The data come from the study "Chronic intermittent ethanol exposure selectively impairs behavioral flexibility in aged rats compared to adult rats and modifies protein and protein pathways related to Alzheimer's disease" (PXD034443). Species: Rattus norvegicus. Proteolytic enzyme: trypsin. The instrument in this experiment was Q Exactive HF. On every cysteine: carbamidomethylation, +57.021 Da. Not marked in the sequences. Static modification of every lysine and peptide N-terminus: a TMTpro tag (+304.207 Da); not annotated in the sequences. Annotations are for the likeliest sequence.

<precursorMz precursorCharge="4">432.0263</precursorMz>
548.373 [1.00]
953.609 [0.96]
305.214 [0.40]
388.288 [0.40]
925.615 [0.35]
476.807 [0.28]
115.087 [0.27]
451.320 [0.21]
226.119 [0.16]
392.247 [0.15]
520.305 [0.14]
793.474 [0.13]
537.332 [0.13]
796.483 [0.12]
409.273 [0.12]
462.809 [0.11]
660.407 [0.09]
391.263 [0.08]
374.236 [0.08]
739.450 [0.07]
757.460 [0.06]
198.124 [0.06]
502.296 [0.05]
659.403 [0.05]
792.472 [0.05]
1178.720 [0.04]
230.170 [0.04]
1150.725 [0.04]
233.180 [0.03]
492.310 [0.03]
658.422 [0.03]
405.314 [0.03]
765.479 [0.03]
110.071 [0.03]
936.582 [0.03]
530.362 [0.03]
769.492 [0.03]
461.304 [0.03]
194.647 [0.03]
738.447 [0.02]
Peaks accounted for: 305.214 = whole tag | 392.247 = b1 | 451.320 = y1 | 476.807 = b3^2 | 492.310 = a2 | 502.296 = b2-18 | 520.305 = b2 | 530.362 = y2-18 | 548.373 = y2 | 658.422 = y3-18 | 659.403 = y3-17
Assignment: SQKPQPK
P(correct): 99%
Alternative assignments: n/a
Formula: C59[13C]21H136N14[15N]6O20
Precursor error: -0.3 ppm
Share of listed intensity explained: 40%
Bond coverage: 5 of 6
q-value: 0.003